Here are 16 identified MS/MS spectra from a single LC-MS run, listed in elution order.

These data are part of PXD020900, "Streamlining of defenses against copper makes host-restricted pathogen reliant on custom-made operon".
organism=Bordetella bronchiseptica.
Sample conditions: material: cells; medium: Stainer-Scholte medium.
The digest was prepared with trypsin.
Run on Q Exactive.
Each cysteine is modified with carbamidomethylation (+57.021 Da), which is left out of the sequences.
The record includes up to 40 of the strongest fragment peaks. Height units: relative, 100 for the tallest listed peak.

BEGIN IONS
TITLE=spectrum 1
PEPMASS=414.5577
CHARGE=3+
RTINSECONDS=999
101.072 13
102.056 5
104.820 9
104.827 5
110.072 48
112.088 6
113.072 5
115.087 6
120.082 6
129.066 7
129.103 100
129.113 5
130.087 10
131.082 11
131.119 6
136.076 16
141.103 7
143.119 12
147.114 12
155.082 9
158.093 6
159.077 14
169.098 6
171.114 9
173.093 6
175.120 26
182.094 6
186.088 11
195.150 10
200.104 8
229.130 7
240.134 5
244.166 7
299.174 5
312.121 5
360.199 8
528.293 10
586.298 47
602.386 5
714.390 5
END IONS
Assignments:
m/z 101.072: Imm-Q
m/z 102.056: Imm-E
m/z 112.088: Imm-R-NH3
m/z 129.113: Imm-R
m/z 131.082: a(2)
m/z 158.093: y(1)-NH3
m/z 159.077: b(2)
m/z 175.120: y(1)
m/z 186.088: int(GAG)
m/z 200.104: int(AGA)
m/z 244.166: a(3)
m/z 299.174: int(GLGA)
m/z 360.199: y(3)
m/z 586.298: y(5)
m/z 714.390: y(6)
Candidate: TGLGAGAKPEQGR
Confidence: probable
Mods: none
Calculated mass: 1240.6524 Da
Precursor mass error: -0.9 ppm

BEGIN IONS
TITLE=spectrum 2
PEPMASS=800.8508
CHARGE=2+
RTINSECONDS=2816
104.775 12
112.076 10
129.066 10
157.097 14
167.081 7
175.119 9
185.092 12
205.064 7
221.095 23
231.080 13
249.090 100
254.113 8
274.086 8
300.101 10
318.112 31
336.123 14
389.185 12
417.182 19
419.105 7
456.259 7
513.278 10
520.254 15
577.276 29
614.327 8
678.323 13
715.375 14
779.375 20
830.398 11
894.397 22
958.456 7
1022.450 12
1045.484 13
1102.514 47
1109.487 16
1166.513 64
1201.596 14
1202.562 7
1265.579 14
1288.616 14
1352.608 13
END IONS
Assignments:
m/z 157.097: int(VG)
m/z 175.119: y(1)
m/z 185.092: b(2)-CH4SO
m/z 221.095: a(2)
m/z 231.080: b(2)-H2O
m/z 249.090: b(2)
m/z 318.112: b(3)-H2O
m/z 336.123: b(3)
m/z 417.182: b(4)-H2O
m/z 456.259: y(4)-CH4SO
m/z 513.278: y(5)-CH4SO
m/z 520.254: y(4)
m/z 577.276: y(5)
m/z 614.327: y(6)-CH4SO
m/z 678.323: y(6)
m/z 715.375: y(7)-CH4SO
m/z 779.375: y(7)
m/z 830.398: y(8)-CH4SO
m/z 894.397: y(8)
m/z 958.456: y(9)-CH4SO
m/z 1022.450: y(9)
m/z 1045.484: y(10)-CH4SO
m/z 1102.514: y(11)-CH4SO
m/z 1109.487: y(10)
m/z 1166.513: y(11)
m/z 1265.579: y(12)
m/z 1288.616: y(13)-CH4SO
m/z 1352.608: y(13)
Candidate: M[+15.9949]TSVGSQDTTGPM[+15.9949]TR
Confidence: secure
Mods: oxidation on M1 and oxidation on M13
Calculated mass: 1599.6869 Da
Precursor mass error: +0.1 ppm

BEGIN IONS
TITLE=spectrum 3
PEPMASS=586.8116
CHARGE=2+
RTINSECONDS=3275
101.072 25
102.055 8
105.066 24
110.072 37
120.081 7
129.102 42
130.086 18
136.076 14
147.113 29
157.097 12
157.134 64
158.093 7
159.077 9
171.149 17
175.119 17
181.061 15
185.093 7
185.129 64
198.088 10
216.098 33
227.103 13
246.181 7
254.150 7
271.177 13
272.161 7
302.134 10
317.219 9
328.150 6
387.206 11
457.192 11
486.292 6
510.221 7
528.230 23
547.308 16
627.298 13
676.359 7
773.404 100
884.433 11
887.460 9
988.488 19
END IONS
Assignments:
m/z 101.072: Imm-Q
m/z 102.055: Imm-E
m/z 129.102: y(1)-H2O
m/z 130.086: y(1)-NH3
m/z 147.113: y(1)
m/z 157.134: a(2)
m/z 159.077: int(AS)
m/z 185.129: b(2)
m/z 198.088: int(SQ-H2O)
m/z 216.098: int(SQ)
m/z 227.103: int(PE)
m/z 246.181: y(2)
m/z 254.150: b(3)-H2O
m/z 272.161: b(3)
m/z 302.134: int(TEA)
m/z 317.219: y(3)
m/z 328.150: int(PET)
m/z 387.206: y(7)^2
m/z 457.192: int(PETE)
m/z 528.230: int(PETEA)
m/z 547.308: y(5)
m/z 627.298: int(PETEAV)
m/z 773.404: y(7)
m/z 884.433: y(8)-NH3
m/z 988.488: y(9)
Candidate: LASQPETEAVK
Confidence: secure
Mods: none
Calculated mass: 1171.6085 Da
Precursor mass error: +0.2 ppm

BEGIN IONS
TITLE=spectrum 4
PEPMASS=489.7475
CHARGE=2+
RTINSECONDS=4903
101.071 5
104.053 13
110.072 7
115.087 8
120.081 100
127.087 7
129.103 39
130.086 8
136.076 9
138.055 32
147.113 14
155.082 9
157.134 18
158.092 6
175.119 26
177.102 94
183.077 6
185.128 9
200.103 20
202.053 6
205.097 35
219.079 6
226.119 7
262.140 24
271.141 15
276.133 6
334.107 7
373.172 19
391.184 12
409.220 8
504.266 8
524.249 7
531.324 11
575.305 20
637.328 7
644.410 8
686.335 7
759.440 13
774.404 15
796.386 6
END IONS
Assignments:
m/z 101.071: Imm-Q
m/z 120.081: Imm-F
m/z 129.103: y(1)-H2O
m/z 130.086: y(1)-NH3
m/z 147.113: y(1)
m/z 157.134: int(AI-CO)
m/z 177.102: a(2)
m/z 185.128: int(AI)
m/z 200.103: int(AQ)
m/z 205.097: b(2)
m/z 262.140: y(2)
m/z 271.141: int(AQA)
m/z 276.133: b(3)
m/z 373.172: y(3)-H2O
m/z 391.184: y(3)
m/z 504.266: y(4)
m/z 575.305: y(5)
m/z 686.335: y(6)-NH3
m/z 774.404: y(7)
Candidate: GFAQAIEDK
Confidence: secure
Mods: none
Calculated mass: 977.4818 Da
Precursor mass error: -1.4 ppm

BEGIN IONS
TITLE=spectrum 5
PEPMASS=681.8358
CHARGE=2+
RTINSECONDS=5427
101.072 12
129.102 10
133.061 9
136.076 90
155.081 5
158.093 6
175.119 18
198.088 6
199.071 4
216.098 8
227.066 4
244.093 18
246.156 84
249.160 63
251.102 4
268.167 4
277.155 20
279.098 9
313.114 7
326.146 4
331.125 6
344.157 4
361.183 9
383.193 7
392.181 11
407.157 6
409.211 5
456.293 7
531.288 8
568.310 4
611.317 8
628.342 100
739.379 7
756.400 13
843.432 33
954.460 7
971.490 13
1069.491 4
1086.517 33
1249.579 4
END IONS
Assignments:
m/z 101.072: Imm-Q
m/z 136.076: Imm-Y
m/z 155.081: int(PG)
m/z 158.093: y(1)-NH3
m/z 175.119: y(1)
m/z 198.088: int(QS-H2O)
m/z 216.098: int(QS)
m/z 244.093: int(DQ)
m/z 246.156: y(2)
m/z 249.160: a(2)
m/z 251.102: int(YD-CO)
m/z 268.167: int(PGL)
m/z 277.155: b(2)
m/z 279.098: int(YD)
m/z 313.114: int(DQS-H2O)
m/z 331.125: int(DQS)
m/z 344.157: y(3)-NH3
m/z 361.183: y(3)
m/z 383.193: int(PGLD)
m/z 392.181: b(3)
m/z 407.157: int(YDQ)
m/z 531.288: y(5)
m/z 611.317: y(6)-NH3
m/z 628.342: y(6)
m/z 739.379: y(7)-NH3
m/z 756.400: y(7)
m/z 843.432: y(8)
m/z 954.460: y(9)-NH3
m/z 971.490: y(9)
m/z 1069.491: y(10)-NH3
m/z 1086.517: y(10)
m/z 1249.579: y(11)
Candidate: LYDQSQPGLDAR
Confidence: secure
Mods: none
Calculated mass: 1361.6575 Da
Precursor mass error: -0.4 ppm

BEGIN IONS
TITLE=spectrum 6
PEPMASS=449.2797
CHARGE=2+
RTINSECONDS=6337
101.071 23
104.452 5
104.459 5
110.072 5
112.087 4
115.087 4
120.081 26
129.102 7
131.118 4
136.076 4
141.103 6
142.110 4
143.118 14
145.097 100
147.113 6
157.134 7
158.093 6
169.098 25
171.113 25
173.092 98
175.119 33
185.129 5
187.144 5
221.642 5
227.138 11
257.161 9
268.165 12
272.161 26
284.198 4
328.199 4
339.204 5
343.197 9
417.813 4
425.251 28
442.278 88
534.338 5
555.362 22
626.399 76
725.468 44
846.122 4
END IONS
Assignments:
m/z 112.087: Imm-R-NH3
m/z 141.103: int(PA-CO)
m/z 143.118: int(AV-CO)
m/z 145.097: a(2)
m/z 157.134: int(AI-CO)
m/z 158.093: y(1)-NH3
m/z 169.098: int(PA)
m/z 171.113: int(AV)
m/z 173.092: b(2)
m/z 175.119: y(1)
m/z 185.129: int(AI)
m/z 221.642: y(4)^2
m/z 257.161: y(2)-NH3
m/z 268.165: int(PAV)
m/z 272.161: b(3)
m/z 284.198: int(VAI)
m/z 328.199: y(3)-NH3
m/z 343.197: b(4)
m/z 425.251: y(4)-NH3
m/z 442.278: y(4)
m/z 555.362: y(5)
m/z 626.399: y(6)
m/z 725.468: y(7)
Candidate: TAVAIPAVR
Confidence: secure
Mods: none
Calculated mass: 896.5444 Da
Precursor mass error: +0.6 ppm

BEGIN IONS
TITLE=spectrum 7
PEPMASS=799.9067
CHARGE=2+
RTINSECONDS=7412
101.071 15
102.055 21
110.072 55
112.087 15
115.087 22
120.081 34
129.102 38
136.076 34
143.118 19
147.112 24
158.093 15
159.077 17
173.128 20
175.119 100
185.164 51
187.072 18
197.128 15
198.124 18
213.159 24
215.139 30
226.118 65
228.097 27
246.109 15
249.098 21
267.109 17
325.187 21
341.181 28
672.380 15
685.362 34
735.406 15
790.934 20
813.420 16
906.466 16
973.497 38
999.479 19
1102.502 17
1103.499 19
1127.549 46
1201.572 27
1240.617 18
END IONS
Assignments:
m/z 101.071: Imm-Q
m/z 102.055: Imm-E
m/z 112.087: Imm-R-NH3
m/z 158.093: y(1)-NH3
m/z 159.077: b(2)
m/z 175.119: y(1)
m/z 228.097: b(3)-H2O
m/z 246.109: b(3)
m/z 341.181: b(4)-H2O
m/z 685.362: y(7)
m/z 813.420: y(8)
m/z 999.479: y(10)
m/z 1127.549: y(12)
m/z 1240.617: y(13)
Candidate: SASLLGAGEQPGDVAAR
Confidence: secure
Mods: none
Calculated mass: 1597.8060 Da
Precursor mass error: -4.5 ppm

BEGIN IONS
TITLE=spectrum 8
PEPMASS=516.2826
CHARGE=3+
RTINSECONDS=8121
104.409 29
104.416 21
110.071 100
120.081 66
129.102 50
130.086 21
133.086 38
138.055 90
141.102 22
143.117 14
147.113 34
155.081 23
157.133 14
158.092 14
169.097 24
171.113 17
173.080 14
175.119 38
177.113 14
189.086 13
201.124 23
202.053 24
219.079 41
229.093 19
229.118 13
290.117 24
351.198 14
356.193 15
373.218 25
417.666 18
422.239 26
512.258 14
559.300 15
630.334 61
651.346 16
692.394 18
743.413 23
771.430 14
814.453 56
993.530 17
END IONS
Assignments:
m/z 110.071: Imm-H
m/z 120.081: Imm-F
m/z 129.102: y(1)-H2O
m/z 130.086: y(1)-NH3
m/z 143.117: a(2)
m/z 147.113: y(1)
m/z 171.113: b(2)
m/z 351.198: y(3)
m/z 422.239: y(4)
m/z 651.346: y(6)
m/z 993.530: y(10)
Candidate: LGFVHAGTITQAGFK
Confidence: probable
Mods: none
Calculated mass: 1545.8304 Da
Precursor mass error: -2.8 ppm
Likely also present: AM[+15.9949]AIAWPTR (2+), giving y(1) 175.119, b(2) 219.079, b(3) 290.117, y(3) 373.218, y(4) 559.300, y(5) 630.334, y(6) 743.413, y(7) 814.453

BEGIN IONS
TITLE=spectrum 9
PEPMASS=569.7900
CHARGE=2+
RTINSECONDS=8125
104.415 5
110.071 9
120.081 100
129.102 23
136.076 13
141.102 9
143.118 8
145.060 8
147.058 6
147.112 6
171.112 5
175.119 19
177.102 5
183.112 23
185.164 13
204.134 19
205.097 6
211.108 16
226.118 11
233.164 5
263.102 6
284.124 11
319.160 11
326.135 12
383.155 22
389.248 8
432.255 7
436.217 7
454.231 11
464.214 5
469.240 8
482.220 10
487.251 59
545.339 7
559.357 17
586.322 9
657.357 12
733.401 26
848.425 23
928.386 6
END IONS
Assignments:
m/z 129.102: y(1)-H2O
m/z 147.112: y(1)
m/z 183.112: a(2)
m/z 204.134: y(2)
m/z 211.108: b(2)
m/z 284.124: int(PAD)
m/z 319.160: y(3)
m/z 326.135: b(3)
m/z 383.155: b(4)
m/z 454.231: a(5)
m/z 464.214: b(5)-H2O
m/z 469.240: y(5)-H2O
m/z 482.220: b(5)
m/z 487.251: y(5)
m/z 586.322: y(6)
m/z 657.357: y(7)
Candidate: [-17.0265]-QVDGVAVPADGK
Confidence: secure
Mods: cyclisation to pyroglutamate on the N-terminus
Calculated mass: 1137.5666 Da
Precursor mass error: -1.0 ppm

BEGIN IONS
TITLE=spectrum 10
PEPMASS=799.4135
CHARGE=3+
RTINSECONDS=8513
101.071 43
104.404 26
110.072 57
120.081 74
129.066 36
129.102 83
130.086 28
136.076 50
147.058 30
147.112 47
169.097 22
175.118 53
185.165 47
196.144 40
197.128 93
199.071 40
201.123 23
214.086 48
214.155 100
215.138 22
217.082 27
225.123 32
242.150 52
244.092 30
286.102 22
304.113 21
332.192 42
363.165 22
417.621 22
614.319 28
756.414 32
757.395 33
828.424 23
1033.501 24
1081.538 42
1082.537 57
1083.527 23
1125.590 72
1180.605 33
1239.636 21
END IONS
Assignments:
m/z 101.071: a(1)
m/z 110.072: Imm-H
m/z 129.102: y(1)-H2O
m/z 130.086: y(1)-NH3
m/z 147.112: y(1)
m/z 214.155: a(2)
m/z 225.123: b(2)-NH3
m/z 242.150: b(2)
m/z 286.102: int(SSE-H2O)
m/z 304.113: int(SSE)
m/z 332.192: y(3)
m/z 614.319: y(6)
m/z 1081.538: y(10)
m/z 1082.537: y(10) iso1
m/z 1180.605: y(11)
Candidate: QLSSEILGM[+15.9949]QLVTHQTGPQGQK
Confidence: probable
Mods: oxidation on M9
Calculated mass: 2395.2166 Da
Precursor mass error: +0.9 ppm

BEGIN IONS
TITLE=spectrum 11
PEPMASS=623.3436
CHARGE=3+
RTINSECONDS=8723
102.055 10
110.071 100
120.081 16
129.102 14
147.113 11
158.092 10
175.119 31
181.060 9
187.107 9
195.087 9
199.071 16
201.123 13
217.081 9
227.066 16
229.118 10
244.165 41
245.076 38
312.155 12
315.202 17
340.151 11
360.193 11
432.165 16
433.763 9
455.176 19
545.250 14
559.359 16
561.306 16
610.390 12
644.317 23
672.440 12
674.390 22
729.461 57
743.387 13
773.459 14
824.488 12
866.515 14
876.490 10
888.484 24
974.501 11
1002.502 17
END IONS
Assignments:
m/z 110.071: Imm-H
m/z 158.092: y(1)-NH3
m/z 175.119: y(1)
m/z 195.087: int(HG)
m/z 201.123: int(VT)
m/z 229.118: int(DL)
m/z 432.165: b(3)
m/z 433.763: y(8)^2
m/z 545.250: b(4)
m/z 559.359: y(5)
m/z 644.317: b(5)
m/z 672.440: y(6)
m/z 729.461: y(7)
m/z 743.387: b(6)
m/z 866.515: y(8)
m/z 974.501: a(9)
m/z 1002.502: b(9)
Candidate: RCDLVVTGTHGLTGILR
Confidence: secure
Mods: only the fixed ones
Calculated mass: 1867.0098 Da
Precursor mass error: -0.4 ppm
Likely also present: EDIDVIM[+15.9949]VAPK (2+), giving y(1) 147.113, y(2) 244.165, b(2) 245.076, y(3) 315.202, y(5) 561.306, y(6) 674.390, y(7) 773.459, y(8) 888.484

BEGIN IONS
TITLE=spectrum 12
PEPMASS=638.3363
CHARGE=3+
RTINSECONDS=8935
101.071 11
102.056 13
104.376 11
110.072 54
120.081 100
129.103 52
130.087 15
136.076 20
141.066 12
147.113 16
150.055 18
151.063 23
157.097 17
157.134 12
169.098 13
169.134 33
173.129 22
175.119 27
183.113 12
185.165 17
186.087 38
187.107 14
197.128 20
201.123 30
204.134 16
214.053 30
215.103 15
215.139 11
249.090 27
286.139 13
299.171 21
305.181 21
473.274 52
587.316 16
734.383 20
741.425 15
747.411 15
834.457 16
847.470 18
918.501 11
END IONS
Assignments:
m/z 110.072: Imm-H
m/z 120.081: Imm-F
m/z 129.103: y(1)-H2O
m/z 130.087: y(1)-NH3
m/z 147.113: y(1)
m/z 169.098: int(PA)
m/z 187.107: y(2)-NH3
m/z 204.134: y(2)
m/z 249.090: b(2)
m/z 305.181: y(3)
m/z 473.274: y(5)
m/z 587.316: y(6)
m/z 734.383: y(7)
m/z 847.470: y(8)
m/z 918.501: y(9)
Candidate: TM[+15.9949]PIHVSNVALFNPATGK
Confidence: secure
Mods: oxidation on M2
Calculated mass: 1911.9877 Da
Precursor mass error: -0.3 ppm

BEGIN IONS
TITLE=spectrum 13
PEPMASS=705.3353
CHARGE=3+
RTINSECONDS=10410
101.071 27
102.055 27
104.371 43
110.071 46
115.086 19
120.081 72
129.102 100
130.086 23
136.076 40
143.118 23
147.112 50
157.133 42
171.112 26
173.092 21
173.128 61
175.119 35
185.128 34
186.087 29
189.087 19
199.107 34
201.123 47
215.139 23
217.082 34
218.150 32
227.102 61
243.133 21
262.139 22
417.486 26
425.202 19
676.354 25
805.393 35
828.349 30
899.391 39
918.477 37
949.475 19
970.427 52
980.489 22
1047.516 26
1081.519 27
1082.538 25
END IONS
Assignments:
m/z 102.055: Imm-E
m/z 110.071: Imm-H
m/z 120.081: Imm-F
m/z 129.102: y(1)-H2O
m/z 130.086: y(1)-NH3
m/z 147.112: y(1)
m/z 157.133: a(2)
m/z 185.128: b(2)
m/z 189.087: int(TD-CO)
m/z 199.107: int(PE-CO)
m/z 201.123: y(2)-NH3
m/z 215.139: int(IE-CO)
m/z 217.082: int(TD)
m/z 218.150: y(2)
m/z 227.102: int(PE)
m/z 243.133: int(IE)
m/z 676.354: y(6)
m/z 805.393: y(7)
m/z 828.349: b(7)
m/z 899.391: b(8)
m/z 918.477: y(8)
m/z 970.427: b(9)
m/z 1047.516: y(9)
Candidate: AIEDHFDAAPELETDLEAK
Confidence: secure
Mods: none
Calculated mass: 2112.9851 Da
Precursor mass error: -0.5 ppm

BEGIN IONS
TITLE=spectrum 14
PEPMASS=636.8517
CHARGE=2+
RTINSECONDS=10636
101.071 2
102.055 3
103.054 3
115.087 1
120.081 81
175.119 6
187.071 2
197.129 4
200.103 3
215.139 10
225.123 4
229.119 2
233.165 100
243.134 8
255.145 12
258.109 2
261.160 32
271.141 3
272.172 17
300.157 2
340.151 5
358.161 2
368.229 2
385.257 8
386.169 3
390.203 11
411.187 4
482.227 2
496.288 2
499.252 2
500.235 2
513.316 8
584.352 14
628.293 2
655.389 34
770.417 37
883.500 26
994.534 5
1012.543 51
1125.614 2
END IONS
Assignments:
m/z 101.071: Imm-Q
m/z 102.055: Imm-E
m/z 120.081: Imm-F
m/z 175.119: y(1)
m/z 187.071: int(DA)
m/z 200.103: int(AQ)
m/z 215.139: int(IE-CO)
m/z 225.123: int(IE-H2O)
m/z 229.119: int(LD)
m/z 233.165: a(2)
m/z 243.134: int(IE)
m/z 255.145: y(2)-NH3
m/z 258.109: int(DAA)
m/z 261.160: b(2)
m/z 271.141: int(AAQ)
m/z 272.172: y(2)
m/z 300.157: int(LDA)
m/z 340.151: int(ELD-H2O)
m/z 358.161: int(ELD)
m/z 368.229: y(3)-NH3
m/z 385.257: y(3)
m/z 386.169: int(DAAQ)
m/z 390.203: b(3)
m/z 496.288: y(4)-NH3
m/z 513.316: y(4)
m/z 584.352: y(5)
m/z 655.389: y(6)
m/z 770.417: y(7)
m/z 883.500: y(8)
m/z 994.534: y(9)-H2O
m/z 1012.543: y(9)
Candidate: FIELDAAQLPR
Confidence: secure
Mods: none
Calculated mass: 1271.6874 Da
Precursor mass error: +1.1 ppm

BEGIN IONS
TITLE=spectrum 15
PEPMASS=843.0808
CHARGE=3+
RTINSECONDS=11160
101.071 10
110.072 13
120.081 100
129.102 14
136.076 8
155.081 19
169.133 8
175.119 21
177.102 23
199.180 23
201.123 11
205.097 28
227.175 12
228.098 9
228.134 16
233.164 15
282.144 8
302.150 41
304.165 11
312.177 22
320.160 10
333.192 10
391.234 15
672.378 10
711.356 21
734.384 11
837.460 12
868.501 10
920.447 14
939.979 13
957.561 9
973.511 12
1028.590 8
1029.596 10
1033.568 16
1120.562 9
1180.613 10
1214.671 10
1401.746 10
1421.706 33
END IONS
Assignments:
m/z 101.071: Imm-Q
m/z 120.081: Imm-F
m/z 129.102: y(1)-H2O
m/z 155.081: int(PG)
m/z 177.102: a(2)
m/z 201.123: int(SI)
m/z 205.097: b(2)
m/z 228.134: int(VQ)
m/z 302.150: int(PGF)
m/z 304.165: b(3)
m/z 333.192: y(2)
m/z 711.356: y(13)^2
m/z 734.384: y(6)
m/z 920.447: y(8)
m/z 939.979: y(18)^2
m/z 1120.562: y(10)
m/z 1421.706: y(13)
Candidate: GFVQCGVSTGIPGFSIADSKGEWK
Confidence: probable
Mods: only the fixed ones
Calculated mass: 2526.2213 Da
Precursor mass error: -0.3 ppm

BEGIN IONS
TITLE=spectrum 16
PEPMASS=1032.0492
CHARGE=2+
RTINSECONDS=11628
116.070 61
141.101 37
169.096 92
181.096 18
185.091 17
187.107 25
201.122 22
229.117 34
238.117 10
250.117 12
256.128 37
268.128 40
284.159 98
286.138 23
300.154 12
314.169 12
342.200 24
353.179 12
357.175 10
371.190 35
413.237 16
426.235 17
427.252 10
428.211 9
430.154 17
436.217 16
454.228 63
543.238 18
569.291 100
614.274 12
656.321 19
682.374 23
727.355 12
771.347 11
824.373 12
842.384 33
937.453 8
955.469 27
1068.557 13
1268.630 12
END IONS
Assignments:
m/z 116.070: y(1)
m/z 169.096: y(2)-H2O
m/z 185.091: int(SP)
m/z 187.107: y(2)
m/z 201.122: a(2)
m/z 229.117: b(2)
m/z 238.117: int(SPA-H2O)
m/z 256.128: int(SPA)
m/z 268.128: int(PTS-H2O)
m/z 284.159: y(3)
m/z 286.138: int(PTS)
m/z 300.154: int(LAD)
m/z 314.169: int(LAE)
m/z 342.200: b(3)
m/z 353.179: y(4)-H2O
m/z 357.175: int(LADG)
m/z 371.190: y(4)
m/z 413.237: b(4)
m/z 427.252: int(ILAE)
m/z 454.228: y(5)-H2O
m/z 569.291: y(6)
m/z 656.321: b(7)
m/z 682.374: y(7)
m/z 771.347: b(8)
m/z 824.373: b(9)-H2O
m/z 842.384: b(9)
m/z 937.453: b(10)-H2O
m/z 955.469: b(10)
m/z 1068.557: b(11)
m/z 1268.630: b(13)
Candidate: DLLADGADAILAELLPTSPAP
Confidence: secure
Mods: none
Calculated mass: 2062.0834 Da
Precursor mass error: +0.2 ppm